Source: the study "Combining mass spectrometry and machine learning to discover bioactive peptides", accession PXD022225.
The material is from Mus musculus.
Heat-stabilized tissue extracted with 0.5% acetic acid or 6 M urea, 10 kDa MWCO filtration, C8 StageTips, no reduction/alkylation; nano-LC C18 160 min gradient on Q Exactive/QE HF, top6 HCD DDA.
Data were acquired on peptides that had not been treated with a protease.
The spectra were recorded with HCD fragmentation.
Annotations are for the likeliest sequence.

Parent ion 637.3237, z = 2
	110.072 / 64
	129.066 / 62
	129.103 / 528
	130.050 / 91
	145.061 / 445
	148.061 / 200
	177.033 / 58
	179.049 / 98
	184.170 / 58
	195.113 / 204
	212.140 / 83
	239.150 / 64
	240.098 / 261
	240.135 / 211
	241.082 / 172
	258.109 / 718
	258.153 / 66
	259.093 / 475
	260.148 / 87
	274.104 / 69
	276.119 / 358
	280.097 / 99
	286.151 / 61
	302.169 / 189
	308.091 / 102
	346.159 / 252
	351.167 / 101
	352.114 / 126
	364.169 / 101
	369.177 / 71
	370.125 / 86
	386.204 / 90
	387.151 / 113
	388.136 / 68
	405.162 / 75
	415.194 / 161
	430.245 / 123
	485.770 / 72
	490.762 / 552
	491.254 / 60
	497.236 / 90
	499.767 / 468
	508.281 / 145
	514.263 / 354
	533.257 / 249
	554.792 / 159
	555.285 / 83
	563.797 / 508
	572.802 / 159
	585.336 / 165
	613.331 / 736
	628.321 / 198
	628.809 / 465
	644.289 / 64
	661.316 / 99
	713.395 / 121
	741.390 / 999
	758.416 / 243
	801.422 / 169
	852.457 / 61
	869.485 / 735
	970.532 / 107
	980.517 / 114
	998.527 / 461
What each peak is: 130.050 -> y1-H2O; 148.061 -> y1; 258.109 -> y2-H2O; 259.093 -> y2-NH3; 276.119 -> y2; 286.151 -> b2; 386.204 -> internal QKE; 387.151 -> y3-H2O; 388.136 -> y3-NH3; 405.162 -> y3; 415.194 -> b3; 490.762 -> b8-H2O²⁺; 491.254 -> b8-NH3²⁺; 497.236 -> b4-NH3; 499.767 -> b8²⁺; 514.263 -> b4; 533.257 -> y4; 554.792 -> b9-H2O²⁺; 555.285 -> b9-NH3²⁺; 563.797 -> b9²⁺; 585.336 -> a5; 613.331 -> b5; 628.321 -> parent-H2O²⁺; 628.809 -> parent-NH3²⁺; 644.289 -> y5-NH3; 661.316 -> y5; 713.395 -> a6; 741.390 -> b6; 852.457 -> b7-NH3; 869.485 -> b7; 970.532 -> a8; 980.517 -> b8-H2O; 998.527 -> b8
Peptide: REEVVQKEQE [almost certain]
Theoretical neutral mass: 1272.6310 Da
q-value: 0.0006
Observed mass: 1272.633 Da